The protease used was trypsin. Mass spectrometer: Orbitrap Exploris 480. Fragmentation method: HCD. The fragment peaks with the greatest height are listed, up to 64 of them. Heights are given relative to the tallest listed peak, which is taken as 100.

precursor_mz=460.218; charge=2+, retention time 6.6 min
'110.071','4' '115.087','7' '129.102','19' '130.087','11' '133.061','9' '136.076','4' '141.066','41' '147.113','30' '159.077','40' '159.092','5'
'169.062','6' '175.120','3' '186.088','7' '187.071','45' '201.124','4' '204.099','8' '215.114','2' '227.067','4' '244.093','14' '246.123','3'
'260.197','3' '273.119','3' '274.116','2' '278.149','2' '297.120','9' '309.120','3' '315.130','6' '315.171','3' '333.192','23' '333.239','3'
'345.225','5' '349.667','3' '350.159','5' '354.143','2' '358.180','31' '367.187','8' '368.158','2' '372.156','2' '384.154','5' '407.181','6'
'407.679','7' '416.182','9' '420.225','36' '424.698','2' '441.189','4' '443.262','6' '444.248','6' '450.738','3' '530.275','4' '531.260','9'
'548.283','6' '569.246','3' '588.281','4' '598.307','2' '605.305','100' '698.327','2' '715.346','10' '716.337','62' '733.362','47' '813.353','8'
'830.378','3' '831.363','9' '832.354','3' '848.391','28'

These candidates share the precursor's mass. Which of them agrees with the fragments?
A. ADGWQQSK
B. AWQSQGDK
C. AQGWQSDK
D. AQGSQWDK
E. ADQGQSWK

E fits best. Looking at matched b and y ions, we get 7 for A, 3 for B, 3 for C, 3 for D and 12 for E.

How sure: 0.99
Explained peaks: 605.305 y5 | 716.337 y6-NH3 | 733.362 y6 | 187.071 b2 | 159.077 a2 | 420.225 y3 | 358.180 y6-H2O^2+ | 147.113 y1 | 848.391 y7 | 333.192 y2 | 129.102 y1-H2O | 244.093 int DQ | 130.087 y1-NH3 | 831.363 y7-NH3 | 416.182 y7-NH3^2+ | 531.260 y4-NH3 | 297.120 b3-H2O | 367.187 y6^2+ | 186.088 int QG | 169.062 b2-H2O | 315.130 b3 | 548.283 y4 | 159.092 imm W | 530.275 y4-H2O | 588.281 y5-NH3 | 830.378 y7-H2O | 273.119 int GQS | 354.143 b4-H2O | 424.698 y7^2+ | 372.156 b4